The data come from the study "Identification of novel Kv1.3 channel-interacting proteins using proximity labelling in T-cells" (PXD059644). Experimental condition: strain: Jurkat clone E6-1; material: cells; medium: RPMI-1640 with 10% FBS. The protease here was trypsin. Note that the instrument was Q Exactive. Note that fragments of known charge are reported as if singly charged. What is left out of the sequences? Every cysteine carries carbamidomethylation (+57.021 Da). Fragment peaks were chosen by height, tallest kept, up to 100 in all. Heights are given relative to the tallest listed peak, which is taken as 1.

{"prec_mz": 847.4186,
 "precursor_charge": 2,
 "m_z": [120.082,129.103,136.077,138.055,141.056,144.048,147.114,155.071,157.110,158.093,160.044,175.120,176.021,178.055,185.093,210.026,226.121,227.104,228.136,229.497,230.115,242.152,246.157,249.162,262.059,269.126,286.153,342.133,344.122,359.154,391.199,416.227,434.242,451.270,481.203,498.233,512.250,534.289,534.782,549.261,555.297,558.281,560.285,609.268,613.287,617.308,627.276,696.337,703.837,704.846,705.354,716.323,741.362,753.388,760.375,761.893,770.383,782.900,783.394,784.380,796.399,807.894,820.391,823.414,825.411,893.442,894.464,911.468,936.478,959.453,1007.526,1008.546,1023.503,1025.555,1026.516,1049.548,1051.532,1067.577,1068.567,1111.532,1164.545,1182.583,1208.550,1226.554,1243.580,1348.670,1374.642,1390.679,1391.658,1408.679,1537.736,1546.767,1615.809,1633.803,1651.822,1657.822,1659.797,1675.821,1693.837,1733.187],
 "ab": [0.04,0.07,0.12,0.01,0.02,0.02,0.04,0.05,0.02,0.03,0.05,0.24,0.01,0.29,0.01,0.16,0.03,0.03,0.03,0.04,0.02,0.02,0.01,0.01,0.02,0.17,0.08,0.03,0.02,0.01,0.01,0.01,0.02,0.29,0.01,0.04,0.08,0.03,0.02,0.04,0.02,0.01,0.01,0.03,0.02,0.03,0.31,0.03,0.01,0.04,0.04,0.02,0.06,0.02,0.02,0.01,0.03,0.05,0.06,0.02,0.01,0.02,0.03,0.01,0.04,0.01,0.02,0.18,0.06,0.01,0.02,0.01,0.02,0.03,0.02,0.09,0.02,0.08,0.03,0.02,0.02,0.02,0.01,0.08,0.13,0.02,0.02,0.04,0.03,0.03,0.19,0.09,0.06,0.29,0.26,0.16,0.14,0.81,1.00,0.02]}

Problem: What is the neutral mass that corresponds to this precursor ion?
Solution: 1692.823 Da, calculated as (m/z − 1.00728) × 2.

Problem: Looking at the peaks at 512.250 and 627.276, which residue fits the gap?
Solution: Here the gap is 115.026, a match for aspartate (D) with its residue mass of 115.027.

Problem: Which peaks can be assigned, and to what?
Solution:
175.120,y1
451.270,y3
911.468,y7
1067.577,y8
534.289,y8^2+
1182.583,y9
1408.679,y11
704.846,y11^2+
782.900,y12^2+
286.153,b2
512.250,b4
627.276,b5
1243.580,b10
760.375,b12^2+
157.110,y1-H2O
158.093,y1-NH3
434.242,y3-NH3
696.337,y5-NH3
796.399,y6-H2O
1049.548,y8-H2O
1390.679,y11-H2O
1391.658,y11-NH3
1546.767,y12-H2O
269.126,b2-NH3
609.268,b5-H2O
1111.532,b9-NH3
1226.554,b10-NH3
613.287,b10-H2O^2+
1693.837,parent
342.133,internal PED
498.233,internal RPED
120.082,Imm-F
136.077,Imm-Y
705.354,y11^2+ isotope

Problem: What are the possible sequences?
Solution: ERPEDRPTFDYLR, probability 99%

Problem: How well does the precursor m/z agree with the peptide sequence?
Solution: The error is +0.4 ppm relative to the theoretical m/z of 847.4183.

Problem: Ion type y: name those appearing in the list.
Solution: y1, y3, y7, y8, y9, y11 and y12.

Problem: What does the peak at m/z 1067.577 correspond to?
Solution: The ion y8 accounts for m/z 1067.577: the last 8 residues (RPTFDYLR), charge 1+.